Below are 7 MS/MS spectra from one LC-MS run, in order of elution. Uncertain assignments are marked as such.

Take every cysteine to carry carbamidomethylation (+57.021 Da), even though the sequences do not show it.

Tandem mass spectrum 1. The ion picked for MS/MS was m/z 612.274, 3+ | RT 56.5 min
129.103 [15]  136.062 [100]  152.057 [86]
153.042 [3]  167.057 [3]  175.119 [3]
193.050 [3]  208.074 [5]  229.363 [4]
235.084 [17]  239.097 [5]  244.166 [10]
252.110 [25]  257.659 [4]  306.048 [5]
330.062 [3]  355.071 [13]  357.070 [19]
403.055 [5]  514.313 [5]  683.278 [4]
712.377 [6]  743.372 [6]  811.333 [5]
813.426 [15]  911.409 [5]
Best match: NHGEGTSQITES[Phospho]PKNR [high, 85%]
Identified fragments: 175.12 = y1, 235.08 = b2-NH3, 239.10 = b5-H2O++, 252.11 = b2, 257.66 = y4++, 514.31 = y4, 683.28 = b7, 712.38 = y6-H3PO4, 743.37 = y14-H3PO4++, 811.33 = b8, 813.43 = y7-H3PO4, 911.41 = y7

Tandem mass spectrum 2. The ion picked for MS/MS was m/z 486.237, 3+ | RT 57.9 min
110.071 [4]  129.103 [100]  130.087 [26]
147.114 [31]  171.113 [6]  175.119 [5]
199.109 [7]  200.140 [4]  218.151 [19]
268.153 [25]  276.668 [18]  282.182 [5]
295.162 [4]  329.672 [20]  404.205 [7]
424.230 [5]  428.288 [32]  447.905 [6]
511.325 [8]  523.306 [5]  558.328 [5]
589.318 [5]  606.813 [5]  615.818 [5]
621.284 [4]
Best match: KSPRT[Phospho]PTT[Phospho]PLAK [moderate, 75%]; or KS[Phospho]PRTPTT[Phospho]PLAK [very low, 15%]
The peaks do not settle the modification site.
Identified fragments (first sequence): 129.10 = y1-H2O, 130.09 = y1-NH3, 147.11 = y1, 199.11 = b2-NH3, 200.14 = y2-H2O, 218.15 = y2, 276.67 = b5-H3PO4++, 282.18 = PLA internal, 404.21 = y7++, 428.29 = y4, 511.33 = y5-H3PO4, 606.81 = b11-H3PO4++, 615.82 = y11-H3PO4++, 621.28 = y10++

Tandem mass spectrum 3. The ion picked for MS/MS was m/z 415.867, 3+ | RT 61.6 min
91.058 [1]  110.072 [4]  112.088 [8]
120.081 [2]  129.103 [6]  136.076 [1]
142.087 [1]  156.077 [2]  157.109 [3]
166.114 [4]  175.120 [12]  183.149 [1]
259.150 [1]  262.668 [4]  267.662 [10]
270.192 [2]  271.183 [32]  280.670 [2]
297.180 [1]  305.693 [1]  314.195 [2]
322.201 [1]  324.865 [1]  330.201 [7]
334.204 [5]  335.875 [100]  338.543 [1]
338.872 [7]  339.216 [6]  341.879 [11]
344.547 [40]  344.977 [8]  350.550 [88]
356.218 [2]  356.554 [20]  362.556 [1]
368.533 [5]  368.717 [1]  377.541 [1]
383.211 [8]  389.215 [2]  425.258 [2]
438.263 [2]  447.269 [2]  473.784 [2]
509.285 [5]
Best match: RLS[Phospho]TS[Phospho]PIRR [high, 90%]
Identified fragments: 112.09 = R-NH3 immonium, 157.11 = y1-H2O, 166.11 = y2++, 175.12 = y1, 262.67 = y4-NH3++, 270.19 = b2, 271.18 = y4++, 305.69 = y5-H3PO4++, 314.20 = y2-NH3, 339.22 = b3-H3PO4, 356.22 = y6-H3PO4++, 383.21 = precursor-H3PO4+++

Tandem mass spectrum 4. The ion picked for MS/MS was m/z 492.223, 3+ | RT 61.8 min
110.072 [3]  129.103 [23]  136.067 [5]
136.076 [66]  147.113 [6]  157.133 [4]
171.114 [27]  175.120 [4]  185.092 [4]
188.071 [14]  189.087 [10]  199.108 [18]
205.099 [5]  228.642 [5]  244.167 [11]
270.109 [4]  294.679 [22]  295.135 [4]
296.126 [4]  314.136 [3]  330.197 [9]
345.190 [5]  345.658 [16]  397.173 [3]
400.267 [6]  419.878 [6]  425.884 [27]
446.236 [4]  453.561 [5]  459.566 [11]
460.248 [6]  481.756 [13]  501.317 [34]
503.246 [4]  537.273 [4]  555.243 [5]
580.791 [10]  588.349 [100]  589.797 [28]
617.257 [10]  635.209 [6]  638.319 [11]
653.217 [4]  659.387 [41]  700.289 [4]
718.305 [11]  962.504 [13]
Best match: TPSEAS[Phospho]YASTRPK [very high, 99%]
Identified fragments: 129.10 = y1-H2O, 136.08 = Y immonium, 147.11 = y1, 171.11 = a2, 185.09 = PS internal, 189.09 = ST internal, 199.11 = b2, 244.17 = y2, 294.68 = y5++, 296.13 = PSE-H2O internal, 314.14 = PSE internal, 330.20 = y6++, 345.19 = STR internal, 397.17 = b4-H2O, 400.27 = y3, 446.24 = y8-H3PO4++, 459.57 = precursor-H3PO4+++, 481.76 = y9-H3PO4++, 501.32 = y4, 555.24 = b6-H3PO4, 588.35 = y5, 589.80 = y11-H3PO4++, 635.21 = b6-H2O, 638.32 = y12-H3PO4++, 653.22 = b6, 659.39 = y6, 718.31 = b7-H3PO4, 962.50 = y9-H3PO4

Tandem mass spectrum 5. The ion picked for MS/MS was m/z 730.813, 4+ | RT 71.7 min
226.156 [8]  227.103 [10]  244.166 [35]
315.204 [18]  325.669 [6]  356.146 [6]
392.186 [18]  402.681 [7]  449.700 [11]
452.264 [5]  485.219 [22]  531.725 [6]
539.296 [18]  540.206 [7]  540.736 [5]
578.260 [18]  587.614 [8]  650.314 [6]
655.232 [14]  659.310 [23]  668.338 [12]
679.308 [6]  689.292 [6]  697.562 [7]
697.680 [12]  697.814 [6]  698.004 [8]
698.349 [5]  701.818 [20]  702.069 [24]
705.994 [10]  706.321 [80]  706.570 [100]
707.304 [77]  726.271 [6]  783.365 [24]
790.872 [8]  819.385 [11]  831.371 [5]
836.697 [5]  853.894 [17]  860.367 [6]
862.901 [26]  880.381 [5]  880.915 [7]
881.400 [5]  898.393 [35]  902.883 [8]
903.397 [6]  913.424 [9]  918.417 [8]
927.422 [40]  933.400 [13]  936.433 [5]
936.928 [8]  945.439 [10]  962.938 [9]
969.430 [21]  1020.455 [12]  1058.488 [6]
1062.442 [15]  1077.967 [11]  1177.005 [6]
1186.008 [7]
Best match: ERYEEPEEVRPPS[Phospho]GSEADDESHAPK [high, 95%]; or ERYEEPEEVRPPSGS[Phospho]EADDESHAPK [very low, 5%]
The peaks do not settle the modification site.
Identified fragments (first sequence): 226.16 = y2-H2O, 227.10 = EP internal, 244.17 = y2, 315.20 = y3, 325.67 = y6-H2O++, 356.15 = EEP internal, 392.19 = y7++, 402.68 = b6++, 449.70 = y8++, 452.26 = y4, 485.22 = y9++, 531.73 = b8++, 539.30 = y5, 540.74 = y10-H2O++, 578.26 = b4, 659.31 = b10++, 668.34 = y6, 679.31 = a5, 689.29 = b5-H2O, 706.32 = precursor-H3PO4++++, 706.57 = precursor-H3PO4++++ M+1, 707.30 = b5, 783.37 = y7, 790.87 = b13-H3PO4++, 819.39 = b14-H3PO4++, 862.90 = b15-H3PO4++, 880.92 = y17-H3PO4++, 898.39 = y8, 902.88 = b15-H2O++, 927.42 = b16-H3PO4++, 933.40 = b7, 945.44 = y18-H3PO4++, 962.94 = b17-H3PO4++, 969.43 = y9, 1020.46 = b18-H3PO4++, 1058.49 = y20-H3PO4++, 1062.44 = b8, 1077.97 = b19-H3PO4++, 1186.01 = b21-H3PO4++

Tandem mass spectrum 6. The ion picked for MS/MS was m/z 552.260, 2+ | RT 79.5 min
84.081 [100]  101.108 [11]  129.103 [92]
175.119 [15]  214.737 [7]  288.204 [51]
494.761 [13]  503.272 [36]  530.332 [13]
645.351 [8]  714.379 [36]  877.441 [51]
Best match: KYS[Phospho]DLEIR [very high, 99%]
Identified fragments: 84.08 = K-NH3 immonium, 101.11 = a1, 175.12 = y1, 288.20 = y2, 503.27 = precursor-H3PO4++, 530.33 = y4, 645.35 = y5, 714.38 = y6-H3PO4, 877.44 = y7-H3PO4

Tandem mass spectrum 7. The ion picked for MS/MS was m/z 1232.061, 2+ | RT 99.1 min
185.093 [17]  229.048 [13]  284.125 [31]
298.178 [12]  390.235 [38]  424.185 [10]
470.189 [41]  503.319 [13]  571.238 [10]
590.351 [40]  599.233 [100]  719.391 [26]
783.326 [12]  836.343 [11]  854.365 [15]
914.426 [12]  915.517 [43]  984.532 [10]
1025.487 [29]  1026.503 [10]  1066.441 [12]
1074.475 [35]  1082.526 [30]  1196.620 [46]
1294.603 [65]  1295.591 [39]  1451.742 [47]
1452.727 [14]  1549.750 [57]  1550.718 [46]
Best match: TTLPGEGEEPSAPDS[Phospho]PVESLGSVK [high, 90%]
Identified fragments: 185.09 = b2-H2O, 284.13 = PGE internal, 298.18 = b3-H2O, 390.24 = y4, 470.19 = PGEGE internal, 503.32 = y5, 590.35 = y6, 599.23 = PGEGEE internal, 719.39 = y7, 914.43 = b9, 915.52 = y9, 984.53 = y10-H3PO4, 1025.49 = y21-H3PO4++, 1074.48 = y21++, 1082.53 = y10, 1196.62 = y12-H3PO4, 1294.60 = y12, 1451.74 = y15-H3PO4

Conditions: The sample was sourced from Caenorhabditis elegans. Sample details: material: whole animals, neuronal proteins labelled by TurboID; genotype: pan-neuronal pkc-1(A160E) gain of function; pan-neuronal TurboID; time: young adult; extract: streptavidin-enriched proteins, phosphopeptides. Proteins were subjected to digestion with trypsin. The instrument was Q Exactive HF, and the fragmentation method was HCD.